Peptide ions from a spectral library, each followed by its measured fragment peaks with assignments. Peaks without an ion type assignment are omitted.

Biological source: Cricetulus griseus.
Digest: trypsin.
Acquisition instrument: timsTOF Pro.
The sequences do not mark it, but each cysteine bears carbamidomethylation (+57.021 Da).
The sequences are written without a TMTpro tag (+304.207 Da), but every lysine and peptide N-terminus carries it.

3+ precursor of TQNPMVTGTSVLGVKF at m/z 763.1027
120.081	11	immonium F
305.214	3	cleaved tag
406.259	7	b1
534.319	17	b2
589.399	4	GVK internal
598.386	27	y2
648.359	100	b3
697.464	7	y3
745.405	15	b4
754.476	41	y4
848.457	3	a5
859.424	5	b5-NH3
867.557	28	y5
876.451	47	b5
975.525	29	b6
1053.668	4	y7
1076.572	14	b7
1216.652	4	b9-H2O
Probability correct: 99%